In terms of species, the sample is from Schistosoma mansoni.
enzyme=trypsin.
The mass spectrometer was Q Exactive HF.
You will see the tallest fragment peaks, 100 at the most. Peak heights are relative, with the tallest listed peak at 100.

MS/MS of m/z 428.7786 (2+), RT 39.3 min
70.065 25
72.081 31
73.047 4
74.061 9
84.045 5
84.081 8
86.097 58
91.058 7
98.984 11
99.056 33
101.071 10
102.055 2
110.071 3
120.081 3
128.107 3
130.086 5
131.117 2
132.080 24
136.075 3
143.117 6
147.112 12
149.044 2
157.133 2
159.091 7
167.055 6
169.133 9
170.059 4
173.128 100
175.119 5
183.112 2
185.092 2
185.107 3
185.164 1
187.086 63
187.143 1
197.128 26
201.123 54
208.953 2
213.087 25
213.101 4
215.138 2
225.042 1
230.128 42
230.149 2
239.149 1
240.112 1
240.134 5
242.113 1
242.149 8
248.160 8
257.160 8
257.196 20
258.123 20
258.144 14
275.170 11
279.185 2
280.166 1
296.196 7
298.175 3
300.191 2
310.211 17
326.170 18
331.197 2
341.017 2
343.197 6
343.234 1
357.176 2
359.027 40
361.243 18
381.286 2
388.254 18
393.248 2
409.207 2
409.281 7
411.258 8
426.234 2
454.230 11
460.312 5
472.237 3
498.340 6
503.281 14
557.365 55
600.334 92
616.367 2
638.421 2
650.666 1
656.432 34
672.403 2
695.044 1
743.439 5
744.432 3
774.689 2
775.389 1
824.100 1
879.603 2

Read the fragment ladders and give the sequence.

Precursor (2+) at m/z 428.7786: neutral mass 855.543 Da.

The y series is read from the C-terminus and starts from water plus a proton (19.018):
y1 147.112: +128.094 = K
y2 248.160: +101.048 = T
y3 361.243: +113.083 = L/I
y4 460.312: +99.069 = V
y5 557.365: +97.053 = P
y6 656.432: +99.067 = V
The gap from the last y ion to the whole peptide (MH+) is 200.12, which corresponds to a mass that would fit L/I + S, or T + V

Reading from the N-terminal end, the b series starts at a proton (1.007):
b2 201.123: +200.116 = a mass that would fit L/I + S, or T + V
b3 300.191: +99.068 = V

The steps fix [200.116 Da]VPVLTK, where a mass stands for residues that they leave open. Mass does not tell L from I, so L stands for either.

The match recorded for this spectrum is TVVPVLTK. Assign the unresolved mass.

TV accounts for the 200.116 gap (calc. 200.116).
The whole peptide comes to 855.543 Da, against 855.543 measured.

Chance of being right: 0.99
Fragment annotation:
immonium P: 70.065
immonium V: 72.081
a1: 74.061
immonium K-NH3: 84.081
immonium L/I: 86.097
y1-NH3: 130.086
y1: 147.112
a2: 173.128
b2-H2O: 183.112
b2: 201.123
y2-H2O: 230.149
y2: 248.160
y5(2+): 279.185
int. VVP: 296.196
b3: 300.191
int. PVL: 310.211
y3-H2O: 343.234
y3: 361.243
int. VPVL: 409.281
int. PVLT: 411.258
y4: 460.312
y5: 557.365
y6-H2O: 638.421
y6: 656.432